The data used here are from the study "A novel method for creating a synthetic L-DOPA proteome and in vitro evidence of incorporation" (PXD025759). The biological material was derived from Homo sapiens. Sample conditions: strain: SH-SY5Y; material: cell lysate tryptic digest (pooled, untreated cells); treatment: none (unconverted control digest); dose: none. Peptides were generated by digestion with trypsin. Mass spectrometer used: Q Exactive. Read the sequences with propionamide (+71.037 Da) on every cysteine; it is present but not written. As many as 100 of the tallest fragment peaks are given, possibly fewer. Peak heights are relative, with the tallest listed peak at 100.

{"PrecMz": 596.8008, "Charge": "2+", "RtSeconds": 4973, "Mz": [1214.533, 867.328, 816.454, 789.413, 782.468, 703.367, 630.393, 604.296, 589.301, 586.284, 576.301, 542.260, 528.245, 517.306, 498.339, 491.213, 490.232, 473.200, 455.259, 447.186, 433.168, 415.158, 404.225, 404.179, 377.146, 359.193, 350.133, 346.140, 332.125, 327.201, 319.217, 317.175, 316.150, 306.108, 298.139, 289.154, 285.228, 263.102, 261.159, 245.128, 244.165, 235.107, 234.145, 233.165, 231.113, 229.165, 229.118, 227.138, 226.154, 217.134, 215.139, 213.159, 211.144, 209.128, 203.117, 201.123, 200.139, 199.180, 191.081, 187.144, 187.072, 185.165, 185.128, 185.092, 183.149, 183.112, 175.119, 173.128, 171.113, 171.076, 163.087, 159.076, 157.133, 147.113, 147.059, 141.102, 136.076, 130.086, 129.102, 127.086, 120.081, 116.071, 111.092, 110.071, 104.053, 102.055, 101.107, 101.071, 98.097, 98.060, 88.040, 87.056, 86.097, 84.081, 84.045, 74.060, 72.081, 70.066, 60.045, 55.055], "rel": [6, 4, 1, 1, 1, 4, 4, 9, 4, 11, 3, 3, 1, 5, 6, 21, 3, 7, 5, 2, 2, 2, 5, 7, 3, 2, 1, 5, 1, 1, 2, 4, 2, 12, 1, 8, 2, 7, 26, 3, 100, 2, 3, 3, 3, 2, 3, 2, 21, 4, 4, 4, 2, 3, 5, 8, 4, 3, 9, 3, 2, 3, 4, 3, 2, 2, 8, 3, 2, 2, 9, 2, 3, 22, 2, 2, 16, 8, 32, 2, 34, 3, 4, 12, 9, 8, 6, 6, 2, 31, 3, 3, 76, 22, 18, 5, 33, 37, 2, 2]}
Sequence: [Carbamyl]-FDAGELITQR
Certainty: 0.70
Measured neutral mass: 1191.587 Da
Fragment ions: [(86.097, "Imm-L/I"), (120.081, "Imm-F"), (84.045, "Imm-E-H2O"), (306.108, "b2"), (163.087, "a1"), (191.081, "b1"), (175.119, "y1"), (102.055, "Imm-E"), (101.071, "Imm-Q"), (74.060, "Imm-T"), (404.225, "y3"), (517.306, "y4"), (630.393, "y5"), (377.146, "b3"), (88.040, "Imm-D"), (816.454, "y7")]